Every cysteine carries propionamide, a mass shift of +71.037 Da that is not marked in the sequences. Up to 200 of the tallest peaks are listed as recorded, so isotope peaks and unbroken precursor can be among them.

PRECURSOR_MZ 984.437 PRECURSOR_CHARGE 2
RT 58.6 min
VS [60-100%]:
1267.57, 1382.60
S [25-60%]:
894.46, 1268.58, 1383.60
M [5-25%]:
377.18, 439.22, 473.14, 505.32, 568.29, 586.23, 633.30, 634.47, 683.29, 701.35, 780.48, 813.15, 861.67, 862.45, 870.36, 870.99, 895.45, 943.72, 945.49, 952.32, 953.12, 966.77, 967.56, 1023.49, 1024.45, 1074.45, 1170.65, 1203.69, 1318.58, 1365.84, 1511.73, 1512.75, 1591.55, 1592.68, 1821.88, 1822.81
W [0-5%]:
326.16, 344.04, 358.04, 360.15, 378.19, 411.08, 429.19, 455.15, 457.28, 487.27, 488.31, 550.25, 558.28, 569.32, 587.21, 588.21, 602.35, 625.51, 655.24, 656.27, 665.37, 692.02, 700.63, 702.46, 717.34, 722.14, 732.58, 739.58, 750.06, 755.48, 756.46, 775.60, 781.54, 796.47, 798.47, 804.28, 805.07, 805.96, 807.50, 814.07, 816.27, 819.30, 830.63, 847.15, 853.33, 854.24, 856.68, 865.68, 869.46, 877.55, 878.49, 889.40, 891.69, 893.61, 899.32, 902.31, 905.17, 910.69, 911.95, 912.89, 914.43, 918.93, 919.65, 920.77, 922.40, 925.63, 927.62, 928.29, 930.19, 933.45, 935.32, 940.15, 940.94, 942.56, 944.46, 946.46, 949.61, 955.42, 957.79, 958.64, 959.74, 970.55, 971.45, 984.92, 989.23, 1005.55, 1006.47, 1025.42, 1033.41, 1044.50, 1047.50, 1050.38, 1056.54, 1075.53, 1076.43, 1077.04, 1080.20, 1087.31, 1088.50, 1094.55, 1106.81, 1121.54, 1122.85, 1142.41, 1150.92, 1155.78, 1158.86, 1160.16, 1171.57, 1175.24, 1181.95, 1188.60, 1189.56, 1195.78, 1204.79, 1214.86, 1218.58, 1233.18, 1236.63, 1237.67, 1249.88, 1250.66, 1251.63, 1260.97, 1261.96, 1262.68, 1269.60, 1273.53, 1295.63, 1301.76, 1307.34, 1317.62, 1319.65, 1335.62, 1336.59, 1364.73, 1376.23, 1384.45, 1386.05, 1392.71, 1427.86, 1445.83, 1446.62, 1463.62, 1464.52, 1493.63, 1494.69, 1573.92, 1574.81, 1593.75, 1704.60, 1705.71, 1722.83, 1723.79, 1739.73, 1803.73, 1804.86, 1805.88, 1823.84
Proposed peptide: EVDLEDPFENM[Oxidation]GAQMVK - 99%
Modifications: oxidation on M11 | Monoisotopic mass: 1966.8652 Da | Backbone bonds with an ion: 12 of 16 | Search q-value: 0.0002 | Neutral mass: 1966.859 Da
Labelled peaks: 377.18 y3 | 505.32 y4 | 633.30 y6 | 780.48 y7 | 894.46 y8 | 1023.49 y9 | 1267.57 y11 | 634.47 y11 2+ | 1382.60 y12 | 1511.73 y13 | 756.46 y13 2+ | 813.15 y14 2+ | 870.36 y15 2+ | 457.28 b4 | 586.23 b5 | 701.35 b6 | 945.49 b8 | 1074.45 b9 | 1188.60 b10 | 1335.62 b11 | 1463.62 b13 | 1591.55 b14 | 1821.88 b16 | 487.27 y4-H2O | 1006.47 y9-NH3 | 1250.66 y11-NH3 | 861.67 y15-H2O 2+ | 326.16 b3-H2O | 439.22 b4-H2O | 568.29 b5-H2O | 683.29 b6-H2O | 1056.54 b9-H2O | 1317.62 b11-H2O | 1318.58 b11-NH3 | 1446.62 b13-NH3 | 1803.73 b16-H2O | 429.19 a4 | 378.19 y3 isotope | 569.32 b5-H2O isotope | 587.21 b5 isotope | 702.46 b6 isotope | 781.54 y7 isotope | 895.45 y8 isotope | 946.46 b8 isotope | 1024.45 y9 isotope | 1075.53 b9 isotope | 1189.56 b10 isotope | 1251.63 y11-NH3 isotope | 1268.58 y11 isotope | 1319.65 b11-NH3 isotope | 1336.59 b11 isotope | 1383.60 y12 isotope | 1464.52 b13 isotope | 1512.75 y13 isotope | 1592.68 b14 isotope | 1822.81 b16 isotope

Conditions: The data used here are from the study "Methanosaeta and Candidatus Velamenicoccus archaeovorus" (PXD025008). The sample: run type: fraction series; organism: Methanosaeta and Candidatus Velamenicoccus archaeovorus (enrichment culture); material: cells; medium: methanogenic medium with limonene as carbon source; extract: 10 000 S pellet (10kS cells); fraction: gel slice 02. The enzyme used for digestion was trypsin. The spectra come from LTQ Orbitrap Velos, and fragmentation was by CID. The fragment scans are low resolution (about ±0.5 m/z).